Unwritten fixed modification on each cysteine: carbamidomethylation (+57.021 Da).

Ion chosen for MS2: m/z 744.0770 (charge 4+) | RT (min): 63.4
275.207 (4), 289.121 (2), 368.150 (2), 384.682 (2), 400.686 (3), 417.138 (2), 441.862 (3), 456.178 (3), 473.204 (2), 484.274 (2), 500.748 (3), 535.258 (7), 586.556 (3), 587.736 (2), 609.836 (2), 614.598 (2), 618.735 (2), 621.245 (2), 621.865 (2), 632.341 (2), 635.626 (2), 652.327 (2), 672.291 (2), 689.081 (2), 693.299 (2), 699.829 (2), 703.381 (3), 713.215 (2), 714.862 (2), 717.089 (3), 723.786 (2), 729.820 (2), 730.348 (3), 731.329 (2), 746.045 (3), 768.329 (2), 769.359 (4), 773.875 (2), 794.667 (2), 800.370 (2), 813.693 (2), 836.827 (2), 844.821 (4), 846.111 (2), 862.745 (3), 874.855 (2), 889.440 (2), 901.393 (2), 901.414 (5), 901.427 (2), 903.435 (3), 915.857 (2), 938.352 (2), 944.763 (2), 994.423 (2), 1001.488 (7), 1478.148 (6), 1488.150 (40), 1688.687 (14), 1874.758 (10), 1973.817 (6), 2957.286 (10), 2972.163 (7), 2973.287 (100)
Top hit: SGSFYHTCGGSLIAPDWVVTAGHCISR and a calcium ion in place of two protons (+37.947 Da), position not fixed by the fragments
ID confidence: 0.40
Observed mass: 2972.279 Da
What each peak is: 400.686 y7++, 500.748 y9++, 535.258 y4, 768.329 y13++, 800.370 y7, 813.693 b23+++, 844.821 b16++, 901.427 y8, 1688.687 b16, 1874.758 b17, 1973.817 b18, 2973.287 p

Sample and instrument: Digestion was done with trypsin.